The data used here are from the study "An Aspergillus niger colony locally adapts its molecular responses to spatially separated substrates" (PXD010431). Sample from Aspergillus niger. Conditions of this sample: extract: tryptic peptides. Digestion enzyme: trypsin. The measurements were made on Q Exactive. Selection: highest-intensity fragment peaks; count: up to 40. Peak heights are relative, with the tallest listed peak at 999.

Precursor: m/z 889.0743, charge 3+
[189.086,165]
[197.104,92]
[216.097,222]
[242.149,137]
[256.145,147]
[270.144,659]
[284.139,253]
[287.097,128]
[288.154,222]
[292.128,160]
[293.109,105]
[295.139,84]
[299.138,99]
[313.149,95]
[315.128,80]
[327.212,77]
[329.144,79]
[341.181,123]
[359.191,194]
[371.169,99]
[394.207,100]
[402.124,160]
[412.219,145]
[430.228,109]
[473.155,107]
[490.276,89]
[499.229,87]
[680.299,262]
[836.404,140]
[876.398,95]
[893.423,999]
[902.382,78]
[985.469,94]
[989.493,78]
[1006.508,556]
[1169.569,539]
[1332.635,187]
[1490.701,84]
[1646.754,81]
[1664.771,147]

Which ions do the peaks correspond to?
680.299 [y5]; 836.404 [y6]; 893.423 [y7]; 1006.508 [y8]; 1169.569 [y9]; 1332.635 [y10]; 1490.701 [y12]; 1664.771 [y14]; 189.086 [b2]; 288.154 [b3]; 359.191 [b4]; 430.228 [b5]; 902.382 [b10]; 292.128 [y2-H2O]; 293.109 [y2-NH3]; 876.398 [y7-NH3]; 1646.754 [y14-H2O]; 270.144 [b3-H2O]; 341.181 [b4-H2O]; 412.219 [b5-H2O]; 216.097 [internal SQ]; 242.149 [internal VAA]; 256.145 [internal PW-CO]; 284.139 [internal PW]; 287.097 [internal DGN]; 315.128 [internal AADG]; 327.212 [internal LGR]; 329.144 [internal NDV]; 371.169 [internal PWS]; 402.124 [internal DGND]; 490.276 [internal YLGR]; 499.229 [internal PWSQ]

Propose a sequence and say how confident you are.
* STVAAADGNDVSSGTYYLGRPWSQY (almost certain, 99%)

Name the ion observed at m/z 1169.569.
The ion y9 accounts for m/z 1169.569: the last 9 residues (YLGRPWSQY), charge 1+.

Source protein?
Pectinesterase (pme1, P17872), residues 228 to 252; the same sequence is also encoded elsewhere (other genes: 2).

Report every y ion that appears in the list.
y5, y6, y7, y8, y9, y10, y12 and y14.